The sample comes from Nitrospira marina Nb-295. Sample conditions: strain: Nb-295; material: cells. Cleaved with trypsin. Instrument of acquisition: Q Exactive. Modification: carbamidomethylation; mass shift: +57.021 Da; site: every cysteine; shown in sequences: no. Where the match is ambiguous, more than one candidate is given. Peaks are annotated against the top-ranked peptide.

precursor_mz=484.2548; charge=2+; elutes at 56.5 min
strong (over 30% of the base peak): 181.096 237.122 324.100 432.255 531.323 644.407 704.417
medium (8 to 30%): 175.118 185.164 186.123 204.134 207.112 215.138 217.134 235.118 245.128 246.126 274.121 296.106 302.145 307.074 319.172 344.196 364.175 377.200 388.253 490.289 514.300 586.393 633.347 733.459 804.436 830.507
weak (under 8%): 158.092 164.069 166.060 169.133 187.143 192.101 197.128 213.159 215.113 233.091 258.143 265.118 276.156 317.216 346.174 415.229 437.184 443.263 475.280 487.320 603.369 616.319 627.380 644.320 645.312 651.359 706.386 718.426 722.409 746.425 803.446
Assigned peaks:
y1: 175.118
y3: 319.172
y4: 432.255
y5: 531.323
y6: 644.407
y7: 804.436
b2: 324.100
b3: 437.184
y1-NH3: 158.092
y2-NH3: 215.113
y3-NH3: 302.145
y4-NH3: 415.229
y5-NH3: 514.300
y6-NH3: 627.380
a2: 296.106
internal IV-CO: 185.164
internal IV: 213.159
internal CI-CO: 246.126
internal ISG: 258.143
internal CI: 274.121
Ranked matches: {"YCIVISGR": 0.99}
PTMs: only the fixed ones; Formula: C42H70N12O12S; Explained intensity: 46%; Cleavages seen: 6 of 7; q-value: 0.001